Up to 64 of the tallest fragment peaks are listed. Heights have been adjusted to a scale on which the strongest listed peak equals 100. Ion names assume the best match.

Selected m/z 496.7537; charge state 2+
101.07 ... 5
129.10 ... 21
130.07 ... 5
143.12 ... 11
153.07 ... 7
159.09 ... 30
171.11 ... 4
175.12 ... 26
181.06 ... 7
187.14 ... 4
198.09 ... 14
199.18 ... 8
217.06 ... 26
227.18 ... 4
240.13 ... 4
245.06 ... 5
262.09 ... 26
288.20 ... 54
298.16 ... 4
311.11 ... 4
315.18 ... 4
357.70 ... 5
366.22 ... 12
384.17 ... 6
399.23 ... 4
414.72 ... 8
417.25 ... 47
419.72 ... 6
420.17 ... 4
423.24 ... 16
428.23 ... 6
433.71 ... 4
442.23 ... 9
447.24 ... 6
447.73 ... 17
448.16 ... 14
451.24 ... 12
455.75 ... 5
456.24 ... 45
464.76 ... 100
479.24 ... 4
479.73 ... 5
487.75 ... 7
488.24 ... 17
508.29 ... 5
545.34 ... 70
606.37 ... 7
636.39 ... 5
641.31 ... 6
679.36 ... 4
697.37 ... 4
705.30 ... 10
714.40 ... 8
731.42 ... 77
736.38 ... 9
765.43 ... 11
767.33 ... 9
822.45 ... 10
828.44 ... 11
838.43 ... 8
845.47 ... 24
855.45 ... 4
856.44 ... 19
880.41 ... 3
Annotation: 464.76 prec-CH4SO 2+; 731.42 y5; 545.34 y4; 288.20 y2; 417.25 y3; 159.09 immonium W; 262.09 b2; 175.12 y1; 845.47 y6; 488.24 prec-NH3 2+; 423.24 y6 2+; 448.16 b3; 198.09 b2-CH4SO; 366.22 y5 2+; 828.44 y6-NH3; 705.30 b5; 414.72 y6-NH3 2+; 714.40 y5-NH3; 487.75 prec-H2O 2+; 641.31 b5-CH4SO; 384.17 b3-CH4SO; 245.06 b2-NH3; 357.70 y5-NH3 2+; 399.23 y3-H2O; 315.18 WK internal; 420.17 a3
What it could be:
1. M(ox)NWKELR (prob. 99%)
Molecular formula: C43H69N13O12S
Error: +1.9 ppm
Explained intensity: 65%
Cleavages seen: 6 of 6
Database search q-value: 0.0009
Residues whose order the peaks leave open: none

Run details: Taxonomy: Desulfofundulus sp. TPOSR. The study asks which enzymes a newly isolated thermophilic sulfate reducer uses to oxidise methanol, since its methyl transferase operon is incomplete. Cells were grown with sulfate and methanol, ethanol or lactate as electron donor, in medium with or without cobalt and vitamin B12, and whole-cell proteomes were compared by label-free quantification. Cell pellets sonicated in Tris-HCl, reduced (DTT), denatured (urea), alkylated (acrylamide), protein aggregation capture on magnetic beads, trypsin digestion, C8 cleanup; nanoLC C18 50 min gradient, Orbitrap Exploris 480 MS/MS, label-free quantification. Experimental condition: strain: TPOSR (DSM 110707); genome: GCF_011393055.1; material: cells; treatment: lactate (20 mM) as electron donor; time: mid-exponential phase. Peptides were generated by digestion with trypsin. Acquisition details: instrument Orbitrap Exploris 480, fragmentation HCD.